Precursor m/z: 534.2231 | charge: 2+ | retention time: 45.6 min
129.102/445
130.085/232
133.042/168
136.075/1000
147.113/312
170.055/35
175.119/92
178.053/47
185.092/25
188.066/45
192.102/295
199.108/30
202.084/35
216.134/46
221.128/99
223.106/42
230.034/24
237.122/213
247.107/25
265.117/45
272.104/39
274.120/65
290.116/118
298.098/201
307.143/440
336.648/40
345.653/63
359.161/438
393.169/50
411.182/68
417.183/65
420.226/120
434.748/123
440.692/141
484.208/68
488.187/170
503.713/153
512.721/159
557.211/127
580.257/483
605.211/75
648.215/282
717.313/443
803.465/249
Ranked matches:
1. (+43.01)-GSYHC(+57.02)IC(+57.02)K [90%]
Chemical formula: C43H66N14O14S2
Explained intensity: 68%
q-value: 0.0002
Protein match: Fibrillin-1 (FBN1, P35555)
Residues: 2423-2430
Organism: Homo sapiens
Observed mass: 1066.432 Da
Residues whose order the peaks leave open: none
Fragment annotation:
mz,ion
147.113,y1
307.143,y2
420.226,y3
580.257,y4
717.313,y5
359.161,y5++
440.692,y6++
484.208,y7++
188.066,b2
488.187,b4
648.215,b5
129.102,y1-H2O
130.085,y1-NH3
290.116,y2-NH3
170.055,b2-H2O
274.120,int(C(+57.02)I)
411.182,int(HC(+57.02)I)
133.042,Imm-C(cam)
136.075,Imm-Y

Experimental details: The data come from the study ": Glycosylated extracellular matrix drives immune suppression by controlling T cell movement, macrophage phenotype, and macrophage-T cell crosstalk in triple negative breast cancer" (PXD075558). Biological source: Homo sapiens. Enzymatic digestion was performed using trypsin. MS instrument: Q Exactive.